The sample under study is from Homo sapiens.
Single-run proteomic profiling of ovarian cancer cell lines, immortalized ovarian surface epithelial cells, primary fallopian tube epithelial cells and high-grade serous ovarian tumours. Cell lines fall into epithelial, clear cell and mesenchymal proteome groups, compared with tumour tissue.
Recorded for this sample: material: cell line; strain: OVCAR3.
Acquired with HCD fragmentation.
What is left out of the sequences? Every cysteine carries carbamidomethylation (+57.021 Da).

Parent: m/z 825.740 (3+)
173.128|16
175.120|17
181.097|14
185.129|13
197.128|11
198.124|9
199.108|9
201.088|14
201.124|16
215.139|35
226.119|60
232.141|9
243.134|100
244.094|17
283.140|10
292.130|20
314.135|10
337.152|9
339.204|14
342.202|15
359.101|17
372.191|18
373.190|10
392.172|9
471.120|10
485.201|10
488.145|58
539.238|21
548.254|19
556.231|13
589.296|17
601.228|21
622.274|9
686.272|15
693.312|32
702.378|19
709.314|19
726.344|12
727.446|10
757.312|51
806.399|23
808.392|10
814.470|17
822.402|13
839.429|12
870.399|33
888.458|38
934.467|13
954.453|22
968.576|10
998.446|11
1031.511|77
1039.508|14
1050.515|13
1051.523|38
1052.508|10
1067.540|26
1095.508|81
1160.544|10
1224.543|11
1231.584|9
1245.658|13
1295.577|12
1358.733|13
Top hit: LEVPTDGNAGLLAEPQIAM[+15.9949]FCGR 99%
Elemental formula: C106H171N29O35S2
Calculated mass: 2474.1934 Da
Bonds covered: 15 of 22
Protein's organism: Homo sapiens
Marked peaks:
175.120: y1
215.139: a2
232.141: y2
243.134: b2
314.135: int(PTD)
339.204: int(PQI)
342.202: b3
392.172: y3
485.201: int(PTDGN)
539.238: y4
548.254: y9++
622.274: y5-CH4SO
686.272: y5
693.312: y6-CH4SO
757.312: y6
806.399: y7-CH4SO
808.392: b8-H2O
870.399: y7
954.453: b10
998.446: y8
1031.511: y9-CH4SO
1050.515: b11-NH3
1067.540: b11
1095.508: y9
1224.543: y10
1231.584: y11-CH4SO
1295.577: y11